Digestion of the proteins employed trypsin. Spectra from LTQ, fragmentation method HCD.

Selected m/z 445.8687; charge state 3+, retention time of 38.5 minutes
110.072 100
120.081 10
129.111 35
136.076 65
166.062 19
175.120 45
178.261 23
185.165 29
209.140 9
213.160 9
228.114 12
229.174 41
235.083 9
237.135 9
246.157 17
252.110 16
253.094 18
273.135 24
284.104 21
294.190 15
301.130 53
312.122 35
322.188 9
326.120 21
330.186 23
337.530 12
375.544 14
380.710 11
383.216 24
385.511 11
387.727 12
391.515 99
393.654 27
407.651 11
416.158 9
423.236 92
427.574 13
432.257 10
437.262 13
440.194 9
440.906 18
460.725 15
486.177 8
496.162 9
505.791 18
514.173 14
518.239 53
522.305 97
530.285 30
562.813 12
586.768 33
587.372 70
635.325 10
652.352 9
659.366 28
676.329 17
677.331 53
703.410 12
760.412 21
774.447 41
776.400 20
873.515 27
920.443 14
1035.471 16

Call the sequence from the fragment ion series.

Neutral precursor mass: 1334.584 Da, from m/z 445.8687 at charge 3+.

We read the y series from the C-terminus, starting from water plus a proton (19.018):
y1 175.120: +156.102 = R
y2 322.188: +147.068 = F
y3 423.236: +101.048 = T
y4 522.305: +99.069 = V
y5 659.366: +137.061 = H
y6 760.412: +101.046 = T
y7 920.443: +160.031 = C(+57.02)
y8 1035.471: +115.028 = D
MH+ exceeds the last y ion by 300.12, corresponding to a gap (could be H + Y, or N + W, in either order)

The b-ion series, read from the N-terminus, with a start of 1.007 (one proton):
b2 301.130: +300.123 = a gap (could be H + Y, or N + W, in either order)
b3 416.158: +115.028 = D

So far the sequence reads [300.123 Da]DC(cam)THVTFR, with masses in place of the unread parts.

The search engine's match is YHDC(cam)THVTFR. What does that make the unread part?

YH accounts for the 300.123 gap (calc. 300.122).
The whole peptide comes to 1334.583 Da, against 1334.584 measured.

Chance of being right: 0.99
Labelled peaks: Imm-H 110.072 | y9+++ 391.515 | y4 522.305 | y3 423.236 | Imm-Y 136.076 | y8++ 518.239 | b2 301.130 | y1 175.120 | y9++ 586.768 | y5 659.366 | a2 273.135 | y5++ 330.186 | y6 760.412 | int(HD) 253.094 | y8 1035.471 | y7++ 460.725 | y7 920.443 | int(HDC(cam)T) 514.173 | y6++ 380.710 | b6++ 407.651 | Imm-F 120.081 | y2 322.188 | parent-NH3+++ 440.194 | int(HV) 237.135 | b3 416.158 | int(HV-CO) 209.140